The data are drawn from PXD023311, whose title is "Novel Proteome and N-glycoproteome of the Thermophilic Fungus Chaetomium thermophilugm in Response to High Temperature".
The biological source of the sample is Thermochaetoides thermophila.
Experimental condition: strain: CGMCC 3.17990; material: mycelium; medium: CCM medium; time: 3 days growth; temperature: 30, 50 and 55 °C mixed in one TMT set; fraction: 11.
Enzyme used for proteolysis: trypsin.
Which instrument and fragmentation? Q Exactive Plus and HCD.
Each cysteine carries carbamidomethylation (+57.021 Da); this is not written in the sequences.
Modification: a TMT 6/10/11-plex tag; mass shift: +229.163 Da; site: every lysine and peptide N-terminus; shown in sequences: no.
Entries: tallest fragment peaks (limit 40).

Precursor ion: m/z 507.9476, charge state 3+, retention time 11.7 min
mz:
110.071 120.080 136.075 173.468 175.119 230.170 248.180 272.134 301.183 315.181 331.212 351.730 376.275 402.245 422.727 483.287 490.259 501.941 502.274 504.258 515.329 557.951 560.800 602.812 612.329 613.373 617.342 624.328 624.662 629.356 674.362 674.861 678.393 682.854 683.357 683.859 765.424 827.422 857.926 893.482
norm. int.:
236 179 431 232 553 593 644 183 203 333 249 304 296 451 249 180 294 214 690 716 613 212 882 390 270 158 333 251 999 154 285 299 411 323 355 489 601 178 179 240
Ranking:
#1 RNEQSYLINR: 99%
Modified residues: only the fixed ones; Chemical formula: C62[13C]4H109N20[15N]O20; Calculated monoisotopic mass: 1520.8262 Da; Bond coverage: 7 of 9; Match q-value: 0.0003; Protein's organism: Chaetomium thermophilum; Precursor neutral mass: 1520.821 Da
Ion assignments: 136.075 Imm-Y, 175.119 y1, 230.170 cleaved tag, 272.134 y2-NH3, 315.181 b3++, 402.245 y3, 422.727 b5++, 483.287 b2-NH3, 501.941 prec-H2O+++, 502.274 prec-NH3+++, 504.258 b6++, 515.329 y4, 560.800 b7++, 612.329 b3-NH3, 617.342 b8++, 629.356 b3, 674.362 b9++, 674.861 b9++ isotope, 678.393 y5, 765.424 y6, 827.422 b5-NH3, 893.482 y7